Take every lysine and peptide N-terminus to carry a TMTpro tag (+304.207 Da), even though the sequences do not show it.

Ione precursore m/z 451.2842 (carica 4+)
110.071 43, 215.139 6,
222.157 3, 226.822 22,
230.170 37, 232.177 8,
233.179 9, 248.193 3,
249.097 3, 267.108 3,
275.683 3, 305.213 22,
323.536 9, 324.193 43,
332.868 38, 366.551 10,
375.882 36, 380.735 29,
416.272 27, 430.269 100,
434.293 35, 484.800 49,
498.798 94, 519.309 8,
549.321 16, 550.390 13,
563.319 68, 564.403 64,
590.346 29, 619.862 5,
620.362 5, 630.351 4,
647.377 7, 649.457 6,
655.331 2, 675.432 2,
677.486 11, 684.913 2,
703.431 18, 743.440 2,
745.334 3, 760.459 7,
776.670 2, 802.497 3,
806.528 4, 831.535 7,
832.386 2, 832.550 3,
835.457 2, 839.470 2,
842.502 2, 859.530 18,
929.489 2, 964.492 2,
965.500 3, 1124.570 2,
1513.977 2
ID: RADLVHEILK (prob. 0.99)
Modified residues: only the fixed ones
Monoisotopic mass: 1801.1071 Da
Precursor mass error: +0.3 ppm
Matched intensity: 68%
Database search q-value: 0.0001
From protein: ABC transporter, substrate binding protein (appA, Q6ML31)
Location: 509-518
Protein's organism: Bdellovibrio bacteriovorus
Measured neutral mass: 1801.108 Da
Ions assigned: 110.071 [imm(H)], 249.097 [internal-HE-18], 267.108 [internal-HE], 305.213 [tag ion], 324.193 [b3(2+)], 332.868 [b6(3+)], 375.882 [b7(3+)], 380.735 [b4(2+)], 430.269 [b5(2+)], 434.293 [y1-17], 498.798 [b6(2+)], 563.319 [b7(2+)], 564.403 [y2], 619.862 [b8(2+)], 620.362 [b8(2+) 13C], 630.351 [b3-17], 647.377 [b3], 677.486 [y3], 743.440 [b4-17], 760.459 [b4], 806.528 [y4], 831.535 [a5], 842.502 [b5-17], 859.530 [b5]

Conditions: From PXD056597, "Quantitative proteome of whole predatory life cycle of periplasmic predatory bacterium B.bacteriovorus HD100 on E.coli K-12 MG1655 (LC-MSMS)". Sample origin: Bdellovibrio bacteriovorus HD100. Sample conditions: strain: HD100 and K-12 MG1655; material: cell pellet; genotype: wild type; medium: Ca/HEPES buffer. The peptides result from digestion with trypsin. The data come from Orbitrap Fusion Lumos.